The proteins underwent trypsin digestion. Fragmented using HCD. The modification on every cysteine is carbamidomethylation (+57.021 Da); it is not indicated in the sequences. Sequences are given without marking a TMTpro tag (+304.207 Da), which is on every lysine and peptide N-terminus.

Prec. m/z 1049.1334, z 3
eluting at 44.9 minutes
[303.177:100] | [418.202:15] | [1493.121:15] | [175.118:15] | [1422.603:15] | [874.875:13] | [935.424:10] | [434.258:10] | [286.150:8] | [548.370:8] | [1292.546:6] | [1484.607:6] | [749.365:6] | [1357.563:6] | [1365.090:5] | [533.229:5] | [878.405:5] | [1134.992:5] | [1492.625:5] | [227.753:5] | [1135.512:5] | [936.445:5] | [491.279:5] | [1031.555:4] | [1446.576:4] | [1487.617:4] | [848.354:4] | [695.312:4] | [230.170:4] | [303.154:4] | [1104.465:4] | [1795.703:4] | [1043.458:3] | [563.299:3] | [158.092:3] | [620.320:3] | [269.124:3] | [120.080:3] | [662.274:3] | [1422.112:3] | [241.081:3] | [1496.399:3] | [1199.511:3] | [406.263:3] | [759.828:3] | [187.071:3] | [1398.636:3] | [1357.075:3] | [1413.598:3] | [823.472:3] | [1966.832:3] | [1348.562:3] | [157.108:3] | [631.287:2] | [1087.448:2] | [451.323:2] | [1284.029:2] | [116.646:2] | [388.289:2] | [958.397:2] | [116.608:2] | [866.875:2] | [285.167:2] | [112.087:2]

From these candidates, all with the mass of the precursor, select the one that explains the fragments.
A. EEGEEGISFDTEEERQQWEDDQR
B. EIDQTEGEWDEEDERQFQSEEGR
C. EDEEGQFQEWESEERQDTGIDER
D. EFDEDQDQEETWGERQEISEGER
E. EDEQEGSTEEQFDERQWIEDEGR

Candidate A.

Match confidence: 0.99
Peak identities: 112.087 (Imm-R-NH3), 120.080 (Imm-F), 157.108 (y1-H2O), 158.092 (y1-NH3), 175.118 (y1), 187.071 (int EG), 285.167 (y2-H2O), 286.150 (y2-NH3), 303.177 (y2), 406.263 (a1), 418.202 (y3), 434.258 (b1), 533.229 (y4), 563.299 (b2), 620.320 (b3), 662.274 (y5), 695.312 (y10(2+)), 749.365 (b4), 759.828 (y11(2+)), 848.354 (y6), 874.875 (y13(2+)), 878.405 (b5), 935.424 (b6), 958.397 (y7-H2O), 1043.458 (precursor-NH3(3+)), 1087.448 (y8-NH3), 1104.465 (y8), 1413.598 (b21-NH3(2+)), 1422.112 (b21(2+))